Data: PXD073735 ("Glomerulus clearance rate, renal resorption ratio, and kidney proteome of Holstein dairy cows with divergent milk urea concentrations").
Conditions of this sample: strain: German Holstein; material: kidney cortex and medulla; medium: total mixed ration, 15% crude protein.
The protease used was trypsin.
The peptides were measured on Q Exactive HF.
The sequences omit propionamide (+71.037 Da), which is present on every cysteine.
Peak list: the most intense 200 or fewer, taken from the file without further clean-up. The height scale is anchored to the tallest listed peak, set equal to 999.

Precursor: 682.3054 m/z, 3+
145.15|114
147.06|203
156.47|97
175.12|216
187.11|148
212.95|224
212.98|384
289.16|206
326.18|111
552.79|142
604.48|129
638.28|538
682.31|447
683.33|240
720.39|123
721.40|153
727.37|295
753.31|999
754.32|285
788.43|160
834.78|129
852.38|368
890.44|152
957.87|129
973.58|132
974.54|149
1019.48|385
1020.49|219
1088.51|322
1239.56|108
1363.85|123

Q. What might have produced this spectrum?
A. LNDRLDYECVDGYENR
Assignment confidence: 99%

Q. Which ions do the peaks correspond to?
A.
ion	m/z
y6	753.31
y5	638.28
b8	1019.48
y7	852.38
b6	727.37
y6 isotope	754.32
b8 isotope	1020.49
y1	175.12
y2	289.16
b7	890.44

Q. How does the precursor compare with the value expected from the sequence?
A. -0.6 ppm, based on a calculated m/z of 682.3058.

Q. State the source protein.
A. Complement factor H (CFH, Q28085), residues 526 to 541 (shared; other genes: 1).

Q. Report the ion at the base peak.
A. The ion y6 gives the peak at m/z 753.31; it corresponds to the last 6 residues (DGYENR), charge 1+.

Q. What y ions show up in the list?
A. y1, y2, y5, y6 and y7.